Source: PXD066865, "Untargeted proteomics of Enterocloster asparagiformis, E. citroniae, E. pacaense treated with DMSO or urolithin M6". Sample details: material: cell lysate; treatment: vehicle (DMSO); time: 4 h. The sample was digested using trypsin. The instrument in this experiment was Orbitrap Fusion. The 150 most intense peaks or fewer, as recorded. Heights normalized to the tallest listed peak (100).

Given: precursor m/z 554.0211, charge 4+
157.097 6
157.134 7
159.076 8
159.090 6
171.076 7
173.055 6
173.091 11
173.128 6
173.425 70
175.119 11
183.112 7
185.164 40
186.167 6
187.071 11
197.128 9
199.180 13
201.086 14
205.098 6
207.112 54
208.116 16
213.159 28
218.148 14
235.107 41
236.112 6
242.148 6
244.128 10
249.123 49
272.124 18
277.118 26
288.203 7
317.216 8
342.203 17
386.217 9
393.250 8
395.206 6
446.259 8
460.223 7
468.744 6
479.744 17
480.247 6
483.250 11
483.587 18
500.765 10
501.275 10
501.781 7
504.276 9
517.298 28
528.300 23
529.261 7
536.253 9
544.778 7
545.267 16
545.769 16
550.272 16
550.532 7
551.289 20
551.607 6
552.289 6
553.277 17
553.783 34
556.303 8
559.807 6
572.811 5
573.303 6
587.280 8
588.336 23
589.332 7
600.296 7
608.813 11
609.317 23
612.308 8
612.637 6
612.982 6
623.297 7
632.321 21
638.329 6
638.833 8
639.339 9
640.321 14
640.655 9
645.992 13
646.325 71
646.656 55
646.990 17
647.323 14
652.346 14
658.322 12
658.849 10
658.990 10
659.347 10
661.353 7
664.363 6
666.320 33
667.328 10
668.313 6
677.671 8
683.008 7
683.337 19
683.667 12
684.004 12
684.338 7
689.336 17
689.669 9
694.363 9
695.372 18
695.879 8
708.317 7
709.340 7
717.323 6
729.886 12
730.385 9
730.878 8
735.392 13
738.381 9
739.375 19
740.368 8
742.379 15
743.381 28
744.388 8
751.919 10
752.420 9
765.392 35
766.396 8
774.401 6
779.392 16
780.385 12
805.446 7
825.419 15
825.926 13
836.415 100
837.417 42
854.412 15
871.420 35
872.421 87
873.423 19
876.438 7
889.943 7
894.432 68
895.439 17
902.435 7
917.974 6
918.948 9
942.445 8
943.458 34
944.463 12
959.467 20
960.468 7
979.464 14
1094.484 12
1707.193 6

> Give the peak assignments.
218.148	y2
317.216	y3
446.259	y4
517.298	y5
588.336	y6
735.392	y7
979.464	y9
1094.484	y10
740.368	y13^2
825.419	y15^2
889.943	y16^2
646.325	y18^3
689.336	y19^3
277.118	b2
551.289	b10-H2O^2
249.123	a2
646.656	y18^3 M+1
646.990	y18^3 M+2
647.323	y18^3 M+3
689.669	y19^3 M+1
825.926	y15^2 M+1

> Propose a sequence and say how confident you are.
FETGEGLEKKN[Deamidated]EDFAAEVAK - 0.95

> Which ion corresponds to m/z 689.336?
m/z 689.336 is labelled y19^3, which refers to the last 19 residues (ETGEGLEKKNEDFAAEVAK), charge 3+.

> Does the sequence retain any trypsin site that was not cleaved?
Missed cleavage count: 2; located after K9 and K10.

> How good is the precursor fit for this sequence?
The m/z calculates to 554.0207, so the error is +0.8 ppm.

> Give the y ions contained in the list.
y2, y3, y4, y5, y6, y7, y9, y10, y13, y15, y16, y18 and y19.